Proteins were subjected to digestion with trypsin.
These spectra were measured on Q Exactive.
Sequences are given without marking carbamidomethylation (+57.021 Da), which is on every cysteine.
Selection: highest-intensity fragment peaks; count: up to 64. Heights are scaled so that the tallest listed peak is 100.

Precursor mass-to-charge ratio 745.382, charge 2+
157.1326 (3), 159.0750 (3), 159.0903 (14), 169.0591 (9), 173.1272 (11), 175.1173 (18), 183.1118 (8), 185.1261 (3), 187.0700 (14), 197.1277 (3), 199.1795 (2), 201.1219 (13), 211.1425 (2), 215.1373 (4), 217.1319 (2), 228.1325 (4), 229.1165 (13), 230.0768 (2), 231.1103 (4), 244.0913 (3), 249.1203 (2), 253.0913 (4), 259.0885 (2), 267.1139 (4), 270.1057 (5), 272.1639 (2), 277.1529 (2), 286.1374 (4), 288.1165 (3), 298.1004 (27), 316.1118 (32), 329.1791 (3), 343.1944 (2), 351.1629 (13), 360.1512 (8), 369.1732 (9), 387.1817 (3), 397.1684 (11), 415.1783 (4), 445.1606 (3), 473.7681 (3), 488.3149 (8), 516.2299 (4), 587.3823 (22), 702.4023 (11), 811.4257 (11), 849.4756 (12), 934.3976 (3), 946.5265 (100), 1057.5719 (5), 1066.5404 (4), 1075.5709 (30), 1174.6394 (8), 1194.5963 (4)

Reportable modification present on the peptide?
None.

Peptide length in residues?
Residue count: 13.

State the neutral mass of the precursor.
From (m/z − 1.00728) × 2 we get 1488.749 Da.

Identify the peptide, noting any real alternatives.
1) EGEVEPFDVSIIR: 99%

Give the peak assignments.
a2 159.08; b2-18 169.06; internal-SI-28 173.13; y1 175.12; internal-SI-18 183.11; b2 187.07; internal-SI 201.12; internal-EV 229.12; internal-GEV 286.14; a3 288.12; b3-18 298.10; b3 316.11; y6-17^2 343.19; internal-PFD 360.15; a4 387.18; b4-18 397.17; b4 415.18; y8^2 473.77; y4 488.31; y5 587.38; y6 702.40; y7 849.48; y8 946.53; y9 1075.57; y10 1174.64

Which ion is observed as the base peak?
The m/z 946.5265 peak is y8, meaning the last 8 residues (PFDVSIIR), charge 1+.